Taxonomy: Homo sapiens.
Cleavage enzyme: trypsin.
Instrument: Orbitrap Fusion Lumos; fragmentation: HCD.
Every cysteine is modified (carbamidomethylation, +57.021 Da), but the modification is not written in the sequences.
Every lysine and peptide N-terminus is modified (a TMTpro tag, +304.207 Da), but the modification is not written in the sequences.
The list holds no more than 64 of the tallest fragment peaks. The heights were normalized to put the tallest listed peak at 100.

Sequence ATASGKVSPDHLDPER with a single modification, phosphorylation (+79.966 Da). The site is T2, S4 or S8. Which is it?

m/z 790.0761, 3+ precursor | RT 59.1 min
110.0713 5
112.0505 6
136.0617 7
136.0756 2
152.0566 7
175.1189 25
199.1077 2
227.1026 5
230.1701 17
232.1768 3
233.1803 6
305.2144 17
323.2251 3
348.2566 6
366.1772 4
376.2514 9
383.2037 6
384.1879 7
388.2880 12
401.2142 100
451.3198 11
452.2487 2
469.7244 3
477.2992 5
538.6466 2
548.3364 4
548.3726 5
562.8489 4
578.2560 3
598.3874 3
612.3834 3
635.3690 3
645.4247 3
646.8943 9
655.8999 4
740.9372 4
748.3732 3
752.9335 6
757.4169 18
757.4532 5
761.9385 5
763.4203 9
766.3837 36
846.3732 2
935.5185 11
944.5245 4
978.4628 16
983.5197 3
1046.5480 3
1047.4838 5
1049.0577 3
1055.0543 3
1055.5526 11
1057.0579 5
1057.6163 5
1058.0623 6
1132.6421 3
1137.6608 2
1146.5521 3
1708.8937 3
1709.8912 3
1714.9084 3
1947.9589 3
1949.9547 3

The evidence from b6 2+ at 562.8489, b7 2+ at 612.3834 and b4 at 635.3690 fits S8 and not S4. ion(s): b2 at 477.2992, b3 at 548.3364 and b6 2+ at 562.8489 | fits: S8 | does not fit: T2. The answer is S8, corresponding to ATASGKVS[Phospho]PDHLDPER.

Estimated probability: 99%
Fragment annotation: 401.2142: y3 | 766.3837: y6 | 175.1189: y1 | 757.4169: precursor-H3PO4 3+ | 305.2144: tag ion | 978.4628: y8 | 935.5185: b13-H3PO4 2+ | 376.2514: b1 | 646.8943: b8-H3PO4 2+ | 384.1879: y3-NH3 | 383.2037: y3-H2O | 752.9335: b10-H3PO4 2+ | 348.2566: a1 | 110.0713: H immonium | 227.1026: internal PE | 1047.4838: y9-H3PO4 | 477.2992: b2 | 562.8489: b6 2+ | 548.3364: b3 | 366.1772: internal DHL | 1146.5521: y10-H3PO4 | 578.2560: internal PDHLD | 748.3732: y6-H2O | 635.3690: b4 | 612.3834: b7 2+ | 199.1077: internal PE-CO